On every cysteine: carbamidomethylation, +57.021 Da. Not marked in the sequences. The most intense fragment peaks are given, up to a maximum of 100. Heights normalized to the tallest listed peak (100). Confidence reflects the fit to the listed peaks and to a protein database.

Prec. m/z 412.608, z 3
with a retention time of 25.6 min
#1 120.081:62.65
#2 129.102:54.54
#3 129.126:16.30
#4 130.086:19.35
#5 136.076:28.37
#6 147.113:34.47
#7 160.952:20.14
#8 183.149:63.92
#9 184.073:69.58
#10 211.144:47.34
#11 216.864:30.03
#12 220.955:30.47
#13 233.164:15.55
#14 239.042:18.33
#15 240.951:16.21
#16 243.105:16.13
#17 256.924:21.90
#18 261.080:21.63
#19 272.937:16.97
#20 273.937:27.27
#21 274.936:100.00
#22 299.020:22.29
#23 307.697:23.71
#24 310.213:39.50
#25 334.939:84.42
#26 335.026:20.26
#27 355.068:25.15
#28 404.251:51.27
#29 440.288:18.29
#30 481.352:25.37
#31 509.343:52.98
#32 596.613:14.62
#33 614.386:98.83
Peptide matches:
1. KAPIVIPISGLK (prob. 85%)
PTMs: none
Theoretical neutral mass: 1234.8013 Da
Matched intensity: 33%
From protein: Tr-type G domain-containing protein (H312_02492, A0A059EYL3)
Observed mass: 1234.802 Da
Cleavage: one end was not made by the enzyme
Assigned peaks:
129.102 y1-H2O
130.086 y1-NH3
147.113 y1
307.697 y6²⁺
310.213 internal-PIV
404.251 y4
481.352 a5
509.343 b5
614.386 y6

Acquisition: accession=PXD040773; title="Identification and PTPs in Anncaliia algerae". Derived from Anncaliia algerae. Conditions of this sample: material: purified polar tubes from germinated spores; extract: total extract: 2.5% SDS with 100 mM DTT. Cleavage enzyme: trypsin. Setup: Q Exactive HF, HCD.